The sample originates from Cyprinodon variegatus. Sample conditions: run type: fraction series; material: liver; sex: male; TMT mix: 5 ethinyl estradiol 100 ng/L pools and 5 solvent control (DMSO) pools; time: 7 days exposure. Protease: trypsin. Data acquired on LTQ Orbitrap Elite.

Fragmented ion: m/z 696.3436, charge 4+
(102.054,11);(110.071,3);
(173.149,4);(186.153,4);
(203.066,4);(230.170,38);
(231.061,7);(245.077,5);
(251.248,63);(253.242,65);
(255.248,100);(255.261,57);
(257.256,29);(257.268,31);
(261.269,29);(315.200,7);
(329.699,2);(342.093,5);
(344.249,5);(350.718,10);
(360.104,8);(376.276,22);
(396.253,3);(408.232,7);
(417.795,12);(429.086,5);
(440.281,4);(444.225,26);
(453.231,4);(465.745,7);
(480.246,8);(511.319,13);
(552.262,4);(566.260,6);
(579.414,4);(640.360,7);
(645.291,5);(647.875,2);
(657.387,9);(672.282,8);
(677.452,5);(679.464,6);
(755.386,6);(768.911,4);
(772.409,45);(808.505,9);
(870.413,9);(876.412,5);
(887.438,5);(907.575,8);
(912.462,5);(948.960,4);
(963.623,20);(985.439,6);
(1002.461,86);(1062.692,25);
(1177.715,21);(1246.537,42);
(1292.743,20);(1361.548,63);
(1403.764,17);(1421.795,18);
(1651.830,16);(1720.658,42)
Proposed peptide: [+229.1629]-RAAEDDDEDDEDDVETK[+229.1629]K[+229.1629] - 99%
Intensity explained: 56% | Backbone bonds with an ion: 13 of 17 | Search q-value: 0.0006
Labelled peaks:
- 102.054: immonium E
- 203.066: int DD-CO
- 230.170: tag ion
- 231.061: int DD
- 245.077: int ED
- 342.093: int EDD-H2O
- 360.104: int EDD
- 376.276: y1
- 417.795: y3^2
- 440.281: b2-NH3
- 444.225: b6^2
- 511.319: b3-NH3
- 566.260: b8^2
- 640.360: b4-NH3
- 657.387: b4
- 672.282: b10-H2O^2
- 755.386: b5-NH3
- 768.911: y9^2
- 772.409: b5
- 870.413: b6-NH3
- 887.438: b6
- 963.623: y4
- 985.439: b7-NH3
- 1002.461: b7
- 1062.692: y5
- 1177.715: y6
- 1246.537: b9
- 1292.743: y7
- 1361.548: b10
- 1403.764: y8-H2O
- 1421.795: y8
- 1651.830: y10
- 1720.658: b13